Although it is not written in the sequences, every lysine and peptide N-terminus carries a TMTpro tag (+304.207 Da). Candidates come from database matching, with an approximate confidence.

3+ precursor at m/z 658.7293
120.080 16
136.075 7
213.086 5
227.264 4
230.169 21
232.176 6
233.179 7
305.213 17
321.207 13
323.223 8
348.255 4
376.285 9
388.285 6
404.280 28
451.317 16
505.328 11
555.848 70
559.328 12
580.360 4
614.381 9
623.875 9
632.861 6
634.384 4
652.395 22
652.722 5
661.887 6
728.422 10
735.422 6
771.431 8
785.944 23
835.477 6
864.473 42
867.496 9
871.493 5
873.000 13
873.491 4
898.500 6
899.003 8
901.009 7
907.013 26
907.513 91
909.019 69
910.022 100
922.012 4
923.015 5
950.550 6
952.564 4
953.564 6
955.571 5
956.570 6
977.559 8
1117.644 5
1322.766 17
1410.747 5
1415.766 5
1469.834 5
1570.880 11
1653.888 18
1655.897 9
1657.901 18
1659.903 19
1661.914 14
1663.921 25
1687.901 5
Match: VTFPDIIRNYK [99%]
Modified residues: only the fixed ones; Formula: C80[13C]14H150N18[15N]4O23; Calculated monoisotopic mass: 1973.1595 Da; Precursor error: +3.3 ppm; Bond coverage: 8 of 10; Order not fixed by the main ion series: P4-D5, I7-R8
Peak identities:
120.080: Imm-F
136.075: Imm-Y
305.213: cleaved tag
376.285: a1
404.280: b1
451.317: y1
505.328: b2
555.848: y6++
614.381: y2
623.875: b8++
634.384: b3-H2O
652.395: b3
652.722: prec-H2O+++
661.887: y8++
728.422: y3
735.422: y9++
785.944: y10++
864.473: b5
867.496: y4-NH3
977.559: b6
1322.766: y8
1469.834: y9
1570.880: y10

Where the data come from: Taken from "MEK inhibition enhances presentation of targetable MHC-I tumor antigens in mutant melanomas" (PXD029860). Taxonomy: Homo sapiens. Recorded for this sample: strain: SK-MEL-28; material: melanoma cells. Peptides were produced with trypsin as the protease. Setup: Orbitrap Exploris 480, HCD.